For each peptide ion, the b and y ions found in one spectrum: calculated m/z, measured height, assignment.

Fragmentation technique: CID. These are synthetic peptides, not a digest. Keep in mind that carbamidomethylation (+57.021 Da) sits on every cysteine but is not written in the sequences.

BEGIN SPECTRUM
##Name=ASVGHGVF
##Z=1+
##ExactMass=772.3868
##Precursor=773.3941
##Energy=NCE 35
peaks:
1. 452.225 1700 b5
2. 459.235 1000 y4
3. 509.247 2000 b6
4. 516.257 1100 y5
5. 608.315 10000 b7
6. 615.325 1000 y6
7. 702.357 200 y7
END SPECTRUM

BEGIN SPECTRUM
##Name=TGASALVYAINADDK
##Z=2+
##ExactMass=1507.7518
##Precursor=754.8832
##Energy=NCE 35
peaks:
1. 262.140 200 y2
2. 317.146 100 b4
3. 377.167 400 y3
4. 388.183 500 b5
5. 448.204 900 y4
6. 501.267 1100 b6
7. 562.247 3201 y5
8. 600.335 2800 b7
9. 640.330 100 y12^2+
10. 675.331 3000 y6
11. 746.368 4199 y7
12. 763.398 500 b8
13. 834.436 1801 b9
14. 909.431 10000 y8
15. 947.520 2400 b10
16. 1008.500 5400 y9
17. 1061.563 500 b11
18. 1121.584 3101 y10
19. 1132.600 600 b12
20. 1192.621 500 y11
21. 1247.627 500 b13
22. 1279.653 400 y12
23. 1362.654 200 b14
END SPECTRUM

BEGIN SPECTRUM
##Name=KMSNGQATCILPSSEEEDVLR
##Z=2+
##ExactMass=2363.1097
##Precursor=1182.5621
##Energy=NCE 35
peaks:
1. 387.271 400 y3
2. 502.298 300 y4
3. 631.341 400 y5
4. 646.298 200 b6
5. 717.335 200 b7
6. 760.384 400 y6
7. 802.874 200 b15^2+
8. 818.383 300 b8
9. 889.426 300 y7
10. 976.458 500 y8
11. 978.413 400 b9
12. 1009.478 100 y18^2+
13. 1038.964 100 b19^2+
14. 1052.994 200 y19^2+
15. 1063.490 700 y9
16. 1091.497 1300 b10
17. 1118.515 2800 y20^2+
18. 1160.543 10000 y10
19. 1204.581 2600 b11
20. 1273.627 3201 y11
21. 1301.634 200 b12
22. 1386.711 800 y12
23. 1388.666 100 b13
24. 1546.742 1400 y13
25. 1604.741 200 b15
26. 1647.789 1500 y14
27. 1718.827 1100 y15
28. 1733.783 200 b16
29. 1846.885 200 y16
30. 1862.826 200 b17
31. 1903.907 500 y17
32. 1977.853 700 b18
END SPECTRUM

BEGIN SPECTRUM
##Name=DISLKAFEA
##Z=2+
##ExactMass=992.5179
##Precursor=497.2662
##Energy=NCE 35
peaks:
1. 219.098 400 y2
2. 229.118 2800 b2
3. 316.150 500 b3
4. 366.166 400 y3
5. 383.211 300 y7^2+
6. 429.234 500 b4
7. 437.203 400 y4
8. 439.753 500 y8^2+
9. 452.742 3000 b8^2+
10. 557.329 300 b5
11. 565.298 1100 y5
12. 628.366 600 b6
13. 678.382 900 y6
14. 765.414 10000 y7
15. 775.435 1400 b7
16. 904.477 2400 b8
END SPECTRUM

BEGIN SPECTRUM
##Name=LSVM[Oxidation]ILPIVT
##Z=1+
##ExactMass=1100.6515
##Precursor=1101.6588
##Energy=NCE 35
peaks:
1. 429.271 2100 y4
2. 447.227 300 b4
3. 542.355 4399 y5
4. 560.311 1600 b5
5. 655.439 3000 y6
6. 673.395 3601 b6
7. 770.448 900 b7
8. 802.474 300 y7
9. 883.532 3899 b8
10. 901.543 400 y8
11. 982.601 10000 b9
12. 988.575 900 y9
END SPECTRUM

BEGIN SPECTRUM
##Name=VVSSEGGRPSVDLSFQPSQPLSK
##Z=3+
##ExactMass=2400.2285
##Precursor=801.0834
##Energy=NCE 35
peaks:
1. 286.176 100 b3
2. 378.716 400 y7^2+
3. 435.227 300 b9^2+
4. 442.745 300 y8^2+
5. 444.282 2200 y4
6. 502.251 200 b5
7. 516.280 400 y9^2+
8. 559.272 300 b6
9. 559.796 300 y10^2+
10. 572.340 200 y5
11. 585.791 200 b12^2+
12. 616.294 200 b7
13. 642.333 800 b13^2+
14. 659.372 300 y6
15. 673.851 400 y12^2+
16. 685.849 1899 b14^2+
17. 723.385 200 y13^2+
18. 756.425 10000 y7
19. 759.383 2200 b15^2+
20. 766.901 200 y14^2+
21. 772.395 1400 b8
22. 815.428 1100 y15^2+
23. 823.413 7402 b16^2+
24. 869.448 200 b9
25. 871.939 500 b17^2+
26. 884.484 1801 y8
27. 893.478 200 y16^2+
28. 915.455 500 b18^2+
29. 921.989 600 y17^2+
30. 950.500 1200 y18^2+
31. 956.480 100 b10
32. 979.484 3201 b19^2+
33. 1015.021 500 y19^2+
34. 1031.552 1200 y9
35. 1055.548 500 b11
36. 1058.537 600 y20^2+
37. 1084.553 900 b21^2+
38. 1102.053 3601 y21^2+
39. 1118.584 1000 y10
40. 1128.069 1300 b22^2+
41. 1151.587 200 y22^2+
42. 1170.575 300 b12
43. 1283.659 700 b13
44. 1370.691 500 b14
45. 1517.759 300 b15
46. 1645.818 300 b16
END SPECTRUM